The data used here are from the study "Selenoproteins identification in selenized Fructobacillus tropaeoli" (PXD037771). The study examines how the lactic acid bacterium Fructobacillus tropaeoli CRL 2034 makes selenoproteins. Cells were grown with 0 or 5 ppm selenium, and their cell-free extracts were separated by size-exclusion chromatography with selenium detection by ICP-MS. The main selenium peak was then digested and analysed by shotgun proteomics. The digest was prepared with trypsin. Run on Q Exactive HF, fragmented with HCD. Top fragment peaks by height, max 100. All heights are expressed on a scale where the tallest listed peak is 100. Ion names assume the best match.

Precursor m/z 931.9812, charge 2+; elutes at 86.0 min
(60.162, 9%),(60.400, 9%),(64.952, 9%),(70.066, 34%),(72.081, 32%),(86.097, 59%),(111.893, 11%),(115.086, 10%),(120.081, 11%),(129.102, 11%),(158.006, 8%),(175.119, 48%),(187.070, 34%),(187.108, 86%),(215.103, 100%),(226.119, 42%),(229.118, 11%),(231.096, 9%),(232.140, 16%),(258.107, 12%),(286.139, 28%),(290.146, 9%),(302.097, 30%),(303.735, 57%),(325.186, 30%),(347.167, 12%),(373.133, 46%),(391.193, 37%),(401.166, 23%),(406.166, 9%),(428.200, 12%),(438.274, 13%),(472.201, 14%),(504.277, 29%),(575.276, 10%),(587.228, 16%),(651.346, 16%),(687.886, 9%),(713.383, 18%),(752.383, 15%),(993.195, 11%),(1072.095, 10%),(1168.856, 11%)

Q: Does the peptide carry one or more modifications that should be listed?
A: Nope.

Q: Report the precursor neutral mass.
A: 1861.948 Da [(m/z − 1.00728) × 2].

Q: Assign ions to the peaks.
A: 175.119 y1 +R, 290.146 y2 +D, 391.193 y3 +T, 504.277 y4 +L, 651.346 y5 +F, 752.383 y6 +T, 215.103 b2 +DV, 286.139 b3 +A, 401.166 b4 +D, 472.201 b5 +A, 587.228 b6 +D, 187.108 a2, 187.070 int. AD, 229.118 int. DL, 258.107 int. ADA, 302.097 int. DAD, 373.133 int. ADAD, 72.081 Imm-V, 86.097 Imm-L/I, 120.081 Imm-F

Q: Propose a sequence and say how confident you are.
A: DVADADLAQVITFLTDR - near certain

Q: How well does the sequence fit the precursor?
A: Calc. m/z 931.9784, error +3.1 ppm.